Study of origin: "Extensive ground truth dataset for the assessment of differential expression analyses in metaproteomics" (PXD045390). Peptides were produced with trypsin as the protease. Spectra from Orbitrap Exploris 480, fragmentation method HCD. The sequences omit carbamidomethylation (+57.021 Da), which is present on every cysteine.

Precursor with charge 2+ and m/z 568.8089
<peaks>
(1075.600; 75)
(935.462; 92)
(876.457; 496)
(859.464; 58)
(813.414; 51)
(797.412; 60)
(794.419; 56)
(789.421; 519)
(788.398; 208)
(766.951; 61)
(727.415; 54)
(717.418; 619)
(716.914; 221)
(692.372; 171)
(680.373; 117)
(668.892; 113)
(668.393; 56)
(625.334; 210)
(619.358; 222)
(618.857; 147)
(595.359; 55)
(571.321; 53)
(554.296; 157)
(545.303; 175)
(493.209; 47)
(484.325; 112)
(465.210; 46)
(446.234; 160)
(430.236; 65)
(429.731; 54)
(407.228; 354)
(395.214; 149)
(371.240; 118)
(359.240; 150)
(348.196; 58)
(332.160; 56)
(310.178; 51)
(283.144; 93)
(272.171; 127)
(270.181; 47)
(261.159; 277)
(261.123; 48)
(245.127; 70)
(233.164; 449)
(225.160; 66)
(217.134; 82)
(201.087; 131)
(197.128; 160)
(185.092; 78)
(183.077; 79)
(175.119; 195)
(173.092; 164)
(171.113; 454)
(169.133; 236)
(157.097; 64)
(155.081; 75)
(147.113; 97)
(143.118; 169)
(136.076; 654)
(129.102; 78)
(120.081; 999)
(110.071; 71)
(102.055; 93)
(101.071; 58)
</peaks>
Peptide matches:
1) FLSPFVAAER, probability 0.99
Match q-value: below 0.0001; Neutral mass: 1135.603 Da
Peak identities: immonium F at 120.081 | y7 at 789.421 | y8 at 876.457 | a2 at 233.164 | b2 at 261.159 | y1 at 175.119 | y5 at 545.303 | y6 at 692.372 | y4 at 446.234 | y7++ at 395.214 | immonium E at 102.055 | int SPF at 332.160 | y8-H2O++ at 429.731
Probably mixed in: EAFYAFPYK (2+), giving y1 at 147.113 | b2 at 201.087 | y2 at 310.178 | y3 at 407.228 | y4 at 554.296 | y5 at 625.334 | y6 at 788.398 | y7 at 935.462